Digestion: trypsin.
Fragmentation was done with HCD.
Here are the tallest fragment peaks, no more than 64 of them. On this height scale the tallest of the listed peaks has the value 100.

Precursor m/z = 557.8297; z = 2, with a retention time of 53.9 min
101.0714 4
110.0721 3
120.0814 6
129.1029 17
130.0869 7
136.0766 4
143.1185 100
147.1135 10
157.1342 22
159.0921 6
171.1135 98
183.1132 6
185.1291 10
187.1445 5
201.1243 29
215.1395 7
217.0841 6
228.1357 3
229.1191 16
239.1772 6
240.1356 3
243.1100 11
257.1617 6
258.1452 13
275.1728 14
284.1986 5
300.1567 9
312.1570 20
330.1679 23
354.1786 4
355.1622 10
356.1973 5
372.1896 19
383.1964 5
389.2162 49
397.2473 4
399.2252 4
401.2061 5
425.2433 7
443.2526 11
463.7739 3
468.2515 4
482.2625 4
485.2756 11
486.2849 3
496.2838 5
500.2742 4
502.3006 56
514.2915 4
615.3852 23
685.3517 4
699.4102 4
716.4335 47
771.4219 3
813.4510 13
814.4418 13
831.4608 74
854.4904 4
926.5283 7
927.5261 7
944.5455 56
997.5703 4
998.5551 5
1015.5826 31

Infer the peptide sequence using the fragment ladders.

The precursor ion (m/z 557.8297, charge 2+) has a neutral mass of 1113.645 Da.

The y ions, taken from the C-terminus, build up from water plus a proton (19.018):
y1 147.1135: +128.0957 = K
y2 275.1728: +128.0593 = Q
y3 389.2162: +114.0434 = N
y4 502.3006: +113.0844 = L/I
y5 615.3852: +113.0846 = L/I
y6 716.4335: +101.0483 = T
y7 831.4608: +115.0273 = D
y8 944.5455: +113.0847 = L/I
y9 1015.5826: +71.0371 = A
Gap between the last y ion and the whole peptide (MH+): 99.07 = V

The b series goes from the N-terminus, and its starting value is a proton (1.007):
b2 171.1135: +170.1062 = a gap (could be A + V, or G + L/I, in either order)
b3 284.1986: +113.0851 = L/I
b4 399.2252: +115.0266 = D
b5 500.2742: +101.0490 = T

Result: VALDTILNQK, 1113.639 Da (calculated). Caveat: nothing in these steps tells L from I.

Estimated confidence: 99%
Marked peaks: 147.1135 is y1; 275.1728 is y2; 389.2162 is y3; 502.3006 is y4; 615.3852 is y5; 716.4335 is y6; 831.4608 is y7; 944.5455 is y8; 1015.5826 is y9; 171.1135 is b2; 284.1986 is b3; 399.2252 is b4; 500.2742 is b5; 129.1029 is y1-H2O; 130.0869 is y1-NH3; 257.1617 is y2-H2O; 258.1452 is y2-NH3; 372.1896 is y3-NH3; 485.2756 is y4-NH3; 699.4102 is y6-NH3; 813.4510 is y7-H2O; 814.4418 is y7-NH3; 926.5283 is y8-H2O; 927.5261 is y8-NH3; 463.7739 is y8-H2O++; 997.5703 is y9-H2O; 998.5551 is y9-NH3; 482.2625 is b5-H2O; 143.1185 is a2; 157.1342 is internal AL-CO; 185.1291 is internal AL; 187.1445 is internal TI-CO; 201.1243 is internal LD-CO; 215.1395 is internal TI; 217.0841 is internal DT; 228.1357 is internal LN; 229.1191 is internal LD; 243.1100 is internal NQ; 300.1567 is internal ALD; 312.1570 is internal LDT-H2O; 330.1679 is internal LDT; 356.1973 is internal LNQ; 401.2061 is internal ALDT; 443.2526 is internal LDTI; 101.0714 is Imm-Q